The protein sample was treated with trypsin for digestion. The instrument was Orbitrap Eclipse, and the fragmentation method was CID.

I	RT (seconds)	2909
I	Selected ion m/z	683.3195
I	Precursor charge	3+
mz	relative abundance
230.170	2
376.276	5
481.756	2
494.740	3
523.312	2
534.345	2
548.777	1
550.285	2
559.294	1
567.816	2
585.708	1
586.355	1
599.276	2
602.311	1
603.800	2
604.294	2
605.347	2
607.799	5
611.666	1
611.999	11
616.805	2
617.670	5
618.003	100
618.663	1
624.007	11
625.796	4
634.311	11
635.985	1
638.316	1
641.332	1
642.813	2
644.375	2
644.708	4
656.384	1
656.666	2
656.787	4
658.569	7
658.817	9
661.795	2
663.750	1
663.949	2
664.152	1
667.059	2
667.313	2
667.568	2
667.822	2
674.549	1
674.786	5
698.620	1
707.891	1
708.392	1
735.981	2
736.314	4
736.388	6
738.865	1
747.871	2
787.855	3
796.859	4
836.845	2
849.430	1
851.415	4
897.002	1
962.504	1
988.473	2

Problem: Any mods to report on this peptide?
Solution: Yes, it has a TMT 6/10/11-plex tag on the N-terminus, phosphorylation on S3, phosphorylation on S5 and a TMT 6/10/11-plex tag on K12.

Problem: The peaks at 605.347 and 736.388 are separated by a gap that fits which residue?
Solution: Between the peaks lies a gap of 131.041, matching methionine (M), for which the residue mass is 131.040.

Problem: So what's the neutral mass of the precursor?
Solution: Neutral mass: 2046.937 Da; formula: (m/z − 1.00728) × 3.

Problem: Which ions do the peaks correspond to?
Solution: 376.28 -> y1 +K[TMT6plex], 605.35 -> y3 +ND, 736.39 -> y4 +M, 851.42 -> y5 +D, 988.47 -> y6 +H, 494.74 -> y6(2+), 599.28 -> b7(2+), 656.79 -> b8(2+) +D, 836.85 -> b11(2+) +MND, 642.81 -> y9-98(2+), 962.50 -> b6-98, 481.76 -> b6-98(2+), 550.29 -> b7-98(2+), 607.80 -> b8-98(2+), 787.86 -> b11-98(2+), 230.17 -> whole tag

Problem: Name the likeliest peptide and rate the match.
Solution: [TMT6plex]-IRS[Phospho]NS[Phospho]LHDMNDK[TMT6plex] [0.99]

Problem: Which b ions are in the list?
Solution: b7, b8 and b11.